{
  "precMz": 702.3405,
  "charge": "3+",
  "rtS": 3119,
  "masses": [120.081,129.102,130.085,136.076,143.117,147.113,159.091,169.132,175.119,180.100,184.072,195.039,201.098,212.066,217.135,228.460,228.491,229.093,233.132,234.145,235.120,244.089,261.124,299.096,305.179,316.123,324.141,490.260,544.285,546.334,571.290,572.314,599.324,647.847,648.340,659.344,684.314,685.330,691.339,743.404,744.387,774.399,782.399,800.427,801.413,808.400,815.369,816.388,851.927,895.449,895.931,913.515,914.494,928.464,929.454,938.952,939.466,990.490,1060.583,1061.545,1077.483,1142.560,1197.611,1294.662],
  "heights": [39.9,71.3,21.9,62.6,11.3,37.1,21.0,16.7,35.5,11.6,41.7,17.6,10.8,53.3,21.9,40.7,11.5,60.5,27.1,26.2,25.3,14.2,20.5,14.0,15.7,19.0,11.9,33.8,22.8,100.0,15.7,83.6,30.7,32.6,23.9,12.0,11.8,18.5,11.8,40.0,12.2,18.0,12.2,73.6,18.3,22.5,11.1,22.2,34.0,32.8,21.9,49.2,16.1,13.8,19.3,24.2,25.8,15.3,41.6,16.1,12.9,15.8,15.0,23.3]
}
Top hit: NNSSSSFSPHFLGPGVGGAASK (almost certain)
Elemental formula: C91H137N27O31 | Precursor mass error: +1.1 ppm | Share of listed intensity explained: 51% | Bonds covered: 14 of 21 | Neutral mass: 2104.000 Da | Residues the ladder does not order: S6-S8, P14-V16, G17-A19
Matched peaks:
147.113  y1
234.145  y2
305.179  y3
490.260  y6
743.404  y9
800.427  y10
913.515  y11
1060.583  y12
599.324  y13^2+
647.847  y14^2+
808.400  y17^2+
851.927  y18^2+
895.449  y19^2+
938.952  y20^2+
229.093  b2
316.123  b3
129.102  y1-H2O
130.085  y1-NH3
180.100  y4-NH3^2+
572.314  y7-NH3
212.066  b2-NH3
299.096  b3-NH3
201.098  a2
235.120  internal PH
120.081  imm. F

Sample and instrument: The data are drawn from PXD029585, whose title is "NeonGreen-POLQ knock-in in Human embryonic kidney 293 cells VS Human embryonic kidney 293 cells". organism=Homo sapiens. The sample: strain: HEK-293T; material: nuclear extract; extract: mNeonGreen-Trap immunoprecipitation. Protein digestion was performed with trypsin. Measured on Orbitrap Exploris 480 (HCD).